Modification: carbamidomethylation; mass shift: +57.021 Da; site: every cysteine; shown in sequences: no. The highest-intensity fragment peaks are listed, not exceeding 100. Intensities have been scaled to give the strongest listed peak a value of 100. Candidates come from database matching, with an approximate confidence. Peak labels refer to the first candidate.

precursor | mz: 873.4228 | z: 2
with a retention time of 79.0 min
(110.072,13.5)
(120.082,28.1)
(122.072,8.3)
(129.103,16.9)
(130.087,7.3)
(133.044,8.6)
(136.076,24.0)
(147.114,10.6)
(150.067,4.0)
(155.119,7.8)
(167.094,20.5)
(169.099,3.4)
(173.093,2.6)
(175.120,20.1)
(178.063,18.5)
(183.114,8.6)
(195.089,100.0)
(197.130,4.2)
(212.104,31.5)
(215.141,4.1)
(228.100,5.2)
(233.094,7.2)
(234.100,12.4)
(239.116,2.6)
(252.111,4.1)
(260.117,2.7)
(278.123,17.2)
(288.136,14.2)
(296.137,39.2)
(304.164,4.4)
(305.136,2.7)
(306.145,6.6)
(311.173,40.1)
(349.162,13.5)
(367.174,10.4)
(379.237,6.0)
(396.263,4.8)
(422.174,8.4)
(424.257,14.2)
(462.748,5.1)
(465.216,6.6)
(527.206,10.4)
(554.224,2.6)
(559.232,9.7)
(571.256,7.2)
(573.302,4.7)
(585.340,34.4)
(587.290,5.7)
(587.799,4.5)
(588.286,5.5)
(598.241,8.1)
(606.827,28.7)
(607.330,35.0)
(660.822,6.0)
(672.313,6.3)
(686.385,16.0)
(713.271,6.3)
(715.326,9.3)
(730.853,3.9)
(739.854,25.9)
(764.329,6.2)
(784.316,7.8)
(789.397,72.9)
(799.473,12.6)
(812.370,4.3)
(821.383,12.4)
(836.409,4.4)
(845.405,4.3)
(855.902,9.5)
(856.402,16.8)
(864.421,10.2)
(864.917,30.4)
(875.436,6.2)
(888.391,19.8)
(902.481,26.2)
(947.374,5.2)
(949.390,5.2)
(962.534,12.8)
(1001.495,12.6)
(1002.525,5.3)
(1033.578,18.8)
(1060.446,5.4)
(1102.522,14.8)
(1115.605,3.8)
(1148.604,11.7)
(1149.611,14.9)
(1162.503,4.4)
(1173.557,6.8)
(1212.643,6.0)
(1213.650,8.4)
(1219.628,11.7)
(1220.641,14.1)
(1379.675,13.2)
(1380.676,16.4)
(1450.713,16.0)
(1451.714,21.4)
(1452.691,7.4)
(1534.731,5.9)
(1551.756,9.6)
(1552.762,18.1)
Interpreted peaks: 175.120 is y1, 304.164 is y2, 585.340 is y5, 686.385 is y6, 799.473 is y7, 962.534 is y8, 1033.578 is y9, 1148.604 is y10, 1219.628 is y11, 1379.675 is y12, 1450.713 is y13, 1551.756 is y14, 195.089 is b2, 296.137 is b3, 367.174 is b4, 527.206 is b5, 598.241 is b6, 713.271 is b7, 784.316 is b8, 947.374 is b9, 1060.446 is b10, 1534.731 is y14-17, 836.409 is y15-17^2+, 278.123 is b3-18, 349.162 is b4-18, 167.094 is a2, 864.421 is p-18^2+, 864.917 is p-17^2+, 110.072 is H immonium, 133.044 is C(cam) immonium, 136.076 is Y immonium, 1149.611 is y10 isotope, 1220.641 is y11 isotope, 1380.676 is y12 isotope, 1451.714 is y13 isotope
Likeliest peptide: GHTACADAYLTPAIQ(deam)R
Estimated confidence: very high
Matched intensity: 45%; From protein: 5-oxoprolinase (OPLAH, O14841)

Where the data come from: Biological source: Homo sapiens. Sample details: method: Q Exactive, LC-MS/MS. For digestion, trypsin was used. The fragmentation method was HCD.